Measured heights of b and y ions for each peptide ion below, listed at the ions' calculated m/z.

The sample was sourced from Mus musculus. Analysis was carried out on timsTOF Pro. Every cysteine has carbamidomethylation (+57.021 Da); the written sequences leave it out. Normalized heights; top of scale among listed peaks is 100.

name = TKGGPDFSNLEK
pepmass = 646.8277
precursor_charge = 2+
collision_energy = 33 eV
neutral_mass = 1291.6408
ProductMz,abundance,ion
344.193,46,b4
389.239,54,y3
441.246,43,b5
503.282,58,y4
556.273,100,b6
590.314,62,y5
737.383,47,y6
790.373,79,b8
852.410,42,y7
904.416,50,b9
949.463,37,y8
1006.484,66,y9
1017.500,62,b10
1063.505,86,y10

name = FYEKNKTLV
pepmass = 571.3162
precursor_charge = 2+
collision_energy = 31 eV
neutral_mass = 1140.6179
ProductMz,abundance,ion
311.139,38,b2
332.218,7,y3
440.182,72,b3
460.313,51,y4
568.277,85,b4
574.356,61,y5
682.320,20,b5
702.451,79,y6
810.414,64,b6
831.493,100,y7
911.462,73,b7
994.557,75,y8
1024.546,25,b8

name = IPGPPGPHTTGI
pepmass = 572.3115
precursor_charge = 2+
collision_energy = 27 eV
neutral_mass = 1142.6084
ProductMz,abundance,ion
625.330,64,y6
682.352,33,y7
753.404,70,b8
779.405,100,y8
876.457,99,y9
933.479,33,y10
1030.532,34,y11

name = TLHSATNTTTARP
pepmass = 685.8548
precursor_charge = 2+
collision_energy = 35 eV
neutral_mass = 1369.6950
ProductMz,abundance,ion
343.209,35,y3
352.198,100,b3
439.230,70,b4
444.257,35,y4
510.267,26,b5
611.315,13,b6
927.453,39,b9
932.480,20,y9
1019.512,54,y10
1028.501,11,b10

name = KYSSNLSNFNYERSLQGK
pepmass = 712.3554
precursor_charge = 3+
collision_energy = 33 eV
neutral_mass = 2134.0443
ProductMz,abundance,ion
379.198,42,b3
466.230,33,b4
490.762,100,y8++
532.309,42,y5
580.273,75,b5
621.317,75,y10++
693.357,9,b6
721.855,68,y12++
778.397,52,y13++
780.389,44,b7
817.453,58,y7
878.934,38,y15++
894.432,62,b8
902.437,22,b15++
922.450,92,y16++
966.466,57,b16++
980.516,41,y8
994.977,28,b17++
1003.982,64,y17++
1094.559,42,y9

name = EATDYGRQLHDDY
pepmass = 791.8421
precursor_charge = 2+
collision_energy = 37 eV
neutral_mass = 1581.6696
ProductMz,abundance,ion
297.108,69,y2
417.162,48,b4
549.194,100,y4
580.225,41,b5
662.278,67,y5
790.337,25,y6
793.348,69,b7
921.406,9,b8
946.438,33,y7
1003.459,44,y8
1034.490,40,b9

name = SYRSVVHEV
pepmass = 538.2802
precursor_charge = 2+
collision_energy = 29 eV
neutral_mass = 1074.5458
ProductMz,abundance,ion
384.188,30,y3
407.204,11,b3
483.256,9,y4
494.236,13,b4
582.325,13,y5
593.304,14,b5
669.357,13,y6
692.373,100,b6
825.458,9,y7
829.432,27,b7
958.474,4,b8

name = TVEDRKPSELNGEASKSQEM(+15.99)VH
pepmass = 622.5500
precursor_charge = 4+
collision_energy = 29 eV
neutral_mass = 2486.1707
ProductMz,abundance,ion
437.708,70,y7++
481.224,93,y8++
531.223,41,y4
581.264,100,y10++
635.325,58,b11++
729.389,46,b6
746.314,41,y6
763.876,10,b14++
807.392,58,b15++
826.442,46,b7
961.441,52,y8
978.985,71,b18++

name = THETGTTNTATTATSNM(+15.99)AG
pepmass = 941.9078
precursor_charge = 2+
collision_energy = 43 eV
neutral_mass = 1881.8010
ProductMz,abundance,ion
368.156,28,b3
408.155,91,y4
469.204,98,b4
495.187,46,y5
526.226,71,b5
596.234,30,y6
627.273,100,b6
667.272,44,y7
728.321,52,b7
768.319,53,y8
842.364,41,b8
869.367,50,y9
940.404,47,y10
943.412,55,b9
1014.449,64,b10
1041.452,10,y11

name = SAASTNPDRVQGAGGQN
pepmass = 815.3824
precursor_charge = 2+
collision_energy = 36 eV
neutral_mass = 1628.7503
ProductMz,abundance,ion
317.146,42,b4
318.141,100,y3
375.162,52,y4
446.199,53,y5
503.221,46,y6
532.236,41,b6
631.279,69,y7
730.348,27,y8
886.449,26,y9
900.417,54,b9
999.485,55,b10
1001.476,38,y10
1098.529,60,y11

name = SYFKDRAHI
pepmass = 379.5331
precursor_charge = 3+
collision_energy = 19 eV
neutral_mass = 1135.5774
ProductMz,abundance,ion
306.167,9,y5++
340.198,6,y3
370.214,19,y6++
398.171,8,b3
399.201,9,b6++
434.719,7,b7++
443.748,100,y7++
496.299,3,y4
503.249,26,b8++
525.280,43,y8++
526.266,11,b4
611.326,14,y5
641.293,3,b5
739.421,7,y6
868.431,5,b7
886.489,1,y7

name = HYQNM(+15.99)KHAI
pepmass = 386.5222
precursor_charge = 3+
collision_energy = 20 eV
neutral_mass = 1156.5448
ProductMz,abundance,ion
301.130,51,b2
340.198,53,y3
365.189,100,y6++
429.188,41,b3
429.219,21,y7++
468.293,79,y4
478.214,71,b7++
510.750,83,y8++
513.732,52,b8++
543.231,6,b4
615.328,21,y5
729.371,37,y6
818.361,57,b6